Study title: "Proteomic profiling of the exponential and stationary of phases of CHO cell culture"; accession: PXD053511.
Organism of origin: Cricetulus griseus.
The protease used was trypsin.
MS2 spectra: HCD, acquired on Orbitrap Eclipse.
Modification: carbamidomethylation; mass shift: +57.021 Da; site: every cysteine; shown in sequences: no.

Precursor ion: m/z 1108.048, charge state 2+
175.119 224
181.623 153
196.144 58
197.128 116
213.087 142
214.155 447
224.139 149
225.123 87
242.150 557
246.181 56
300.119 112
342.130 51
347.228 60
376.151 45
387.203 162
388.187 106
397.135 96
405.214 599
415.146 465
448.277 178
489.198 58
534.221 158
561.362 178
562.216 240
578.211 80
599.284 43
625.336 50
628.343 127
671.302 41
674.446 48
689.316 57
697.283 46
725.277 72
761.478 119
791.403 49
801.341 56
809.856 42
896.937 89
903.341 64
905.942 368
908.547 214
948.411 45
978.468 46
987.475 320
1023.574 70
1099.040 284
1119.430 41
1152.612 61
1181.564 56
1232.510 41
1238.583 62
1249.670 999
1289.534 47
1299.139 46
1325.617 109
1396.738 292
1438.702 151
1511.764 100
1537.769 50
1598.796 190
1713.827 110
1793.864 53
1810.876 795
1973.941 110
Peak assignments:
y2 +VK	246.181
y3 +T	347.228
y4 +T	448.277
y5 +L	561.362
y6 +I	674.446
y7 +S	761.478
y8 +F	908.547
y9 +D	1023.574
y10 +E	1152.612
y11 +P	1249.670
y11 2+	625.336
y12 +F	1396.738
y13 +D	1511.764
y14 +S	1598.796
y15 +D	1713.827
y16 +P	1810.876
y16 2+	905.942
y17 +Y	1973.941
y17 2+	987.475
b2 +QL	242.150
b3 +Y	405.214
y16-NH3	1793.864
y16-H2O 2+	896.937
y17-H2O 2+	978.468
b2-H2O	224.139
b2-NH3	225.123
b3-H2O	387.203
b3-NH3	388.187
b5-H2O	599.284
b7-H2O	801.341
b8-H2O	948.411
b11-H2O	1289.534
a2	214.155
prec-H2O 2+	1099.040
internal PD	213.087
internal PDS	300.119
internal PED	342.130
internal YPD	376.151
internal PDSD	415.146
internal DFPE	489.198
internal PDSDF	562.216
internal PEDFSI	689.316
Candidate: QLYPDSDFPEDFSILTTVK
Certainty: confident, 99%
Alternatives: none close
PTMs: none; Chemical formula: C102H151N21O34; Calculated monoisotopic mass: 2214.0732 Da; Bonds covered: 16 of 18; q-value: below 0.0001; From protein: Collagen alpha-1(V) chain isoform X2 (LOC107977033, A0A8C2LPA4); Observed mass: 2214.081 Da; Residues the ladder does not order: Q1-L2, V18-K19